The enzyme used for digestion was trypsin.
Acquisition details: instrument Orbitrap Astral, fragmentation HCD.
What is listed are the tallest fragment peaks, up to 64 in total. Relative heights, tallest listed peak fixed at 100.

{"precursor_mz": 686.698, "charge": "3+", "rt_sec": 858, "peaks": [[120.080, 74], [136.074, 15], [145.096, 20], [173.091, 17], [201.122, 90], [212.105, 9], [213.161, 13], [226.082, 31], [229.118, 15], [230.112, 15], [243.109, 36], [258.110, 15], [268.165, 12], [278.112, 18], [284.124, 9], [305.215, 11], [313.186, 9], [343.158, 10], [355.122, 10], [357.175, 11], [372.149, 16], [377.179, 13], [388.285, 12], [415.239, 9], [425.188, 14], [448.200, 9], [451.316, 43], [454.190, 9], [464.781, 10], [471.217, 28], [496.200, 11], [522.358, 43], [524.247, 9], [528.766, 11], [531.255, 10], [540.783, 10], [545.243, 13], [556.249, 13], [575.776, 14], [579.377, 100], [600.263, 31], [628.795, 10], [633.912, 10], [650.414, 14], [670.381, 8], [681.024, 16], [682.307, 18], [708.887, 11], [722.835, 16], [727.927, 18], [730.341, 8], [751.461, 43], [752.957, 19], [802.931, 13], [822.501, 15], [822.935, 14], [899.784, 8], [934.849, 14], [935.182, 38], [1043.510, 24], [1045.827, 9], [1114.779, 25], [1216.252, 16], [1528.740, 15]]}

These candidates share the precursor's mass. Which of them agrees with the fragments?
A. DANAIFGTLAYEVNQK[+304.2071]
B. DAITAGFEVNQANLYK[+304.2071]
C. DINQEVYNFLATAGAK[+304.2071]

Answer: C (DINQEVYNFLATAGAK[+304.2071]). Matched b and y ion counts: 3 for A, 1 for B and 10 for C.

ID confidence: 99%
Peak identities:
immonium F	120.080
immonium Y	136.074
AT-CO internal	145.096
AT internal	173.091
a2	201.122
b2	229.118
TAG internal	230.112
NQ internal	243.109
QE internal	258.110
YN internal	278.112
whole tag	305.215
b3	343.158
QEV internal	357.175
NQE internal	372.149
VYN internal	377.179
y1	451.316
b4-NH3	454.190
b4	471.217
y2	522.358
VYNF internal	524.247
y3	579.377
b5	600.263
y4	650.414
p-NH3³⁺	681.024
b6-NH3	682.307
y5	751.461
y6	822.501